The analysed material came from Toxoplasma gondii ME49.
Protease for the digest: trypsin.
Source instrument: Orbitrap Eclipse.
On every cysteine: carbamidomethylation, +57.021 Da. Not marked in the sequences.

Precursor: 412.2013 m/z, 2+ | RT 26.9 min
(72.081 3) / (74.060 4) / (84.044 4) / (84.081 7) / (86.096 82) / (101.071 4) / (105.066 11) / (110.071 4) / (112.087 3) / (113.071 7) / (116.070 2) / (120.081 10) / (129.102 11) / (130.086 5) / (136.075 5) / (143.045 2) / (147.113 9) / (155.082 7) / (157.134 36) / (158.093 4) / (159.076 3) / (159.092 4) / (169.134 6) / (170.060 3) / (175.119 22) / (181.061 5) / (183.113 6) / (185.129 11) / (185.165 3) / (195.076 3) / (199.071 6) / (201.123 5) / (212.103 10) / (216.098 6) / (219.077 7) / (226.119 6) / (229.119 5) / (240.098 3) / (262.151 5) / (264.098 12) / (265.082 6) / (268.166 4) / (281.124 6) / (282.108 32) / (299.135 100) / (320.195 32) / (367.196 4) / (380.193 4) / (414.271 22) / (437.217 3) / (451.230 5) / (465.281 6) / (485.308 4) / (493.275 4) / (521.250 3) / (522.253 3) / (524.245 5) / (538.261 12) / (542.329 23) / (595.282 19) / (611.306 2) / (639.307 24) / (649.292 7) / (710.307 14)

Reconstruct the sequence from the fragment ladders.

Since the precursor at m/z 412.2013 has charge 2+, its neutral mass is 822.388 Da.

y series | from C-terminus | start H2O + H+ (19.018):
y1 175.119: +156.101 = R
y3 437.217: +262.098 = possibly D + F, or M + M (order not shown)
y4 524.245: +87.028 = S
y5 595.282: +71.037 = A
y6 710.307: +115.025 = D
Gap from the last y ion to MH+: 113.09 = L/I

For the b series, read from the N-terminus and start from a proton (1.007):
b2 229.119: +228.112 = possibly D + L/I, or E + V, or M + P (order not shown)
b(n) 649.292: +420.173 = residues left unassigned
Delta (MH+ - H2O - last b): 156.09 = R

From these steps alone: LDAS<262.098>R. Read L as L or I.

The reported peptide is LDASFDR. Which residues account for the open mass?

FD accounts for the 262.098 gap (calc. 262.095).
Peptide mass: 822.387 Da (calculated).

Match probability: 0.98
Labelled peaks: y1+ at 175.119, y3+ at 437.217, y4+ at 524.245, y5+ at 595.282, y6+ at 710.307, b2+ at 229.119, b6+ at 649.292, y1-NH3+ at 158.093, a2+ at 201.123, imm L/I at 86.096, imm R-NH3 at 112.087, imm F at 120.081